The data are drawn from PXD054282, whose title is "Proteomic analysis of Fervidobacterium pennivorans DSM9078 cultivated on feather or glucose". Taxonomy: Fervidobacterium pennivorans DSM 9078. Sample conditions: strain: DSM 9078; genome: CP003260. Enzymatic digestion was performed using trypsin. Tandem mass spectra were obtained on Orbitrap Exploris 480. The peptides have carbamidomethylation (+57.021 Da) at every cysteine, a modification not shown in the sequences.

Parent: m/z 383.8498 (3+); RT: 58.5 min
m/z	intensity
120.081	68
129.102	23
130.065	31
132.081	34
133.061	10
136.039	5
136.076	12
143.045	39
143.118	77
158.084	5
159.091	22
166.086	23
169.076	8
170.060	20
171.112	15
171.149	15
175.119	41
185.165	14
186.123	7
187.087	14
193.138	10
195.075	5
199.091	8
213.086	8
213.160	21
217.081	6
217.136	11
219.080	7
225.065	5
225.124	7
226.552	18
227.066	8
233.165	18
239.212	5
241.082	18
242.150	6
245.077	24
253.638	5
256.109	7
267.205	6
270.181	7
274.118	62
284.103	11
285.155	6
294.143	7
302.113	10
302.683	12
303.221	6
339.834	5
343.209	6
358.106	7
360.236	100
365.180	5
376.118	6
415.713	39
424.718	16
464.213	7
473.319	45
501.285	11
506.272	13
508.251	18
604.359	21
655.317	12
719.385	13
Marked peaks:
175.119,y1+
360.236,y3+
473.319,y4+
604.359,y5+
302.683,y5++
719.385,y6+
424.718,y7++
302.113,b2+
343.209,y3-NH3+
415.713,y7-H2O++
284.103,b2-H2O+
274.118,a2+
358.106,int. EDM-H2O
376.118,int. EDM
159.091,imm W
Assignment: DWEDMIGKR
Conf.: 99%
Elemental formula: C49H76N14O16S; Calculated monoisotopic mass: 1148.5284 Da; Error: -0.8 ppm; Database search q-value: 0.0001; Protein: ABC-type maltose transport systems, permease component (Ferpe_0982, H9UC49); Observed mass: 1148.528 Da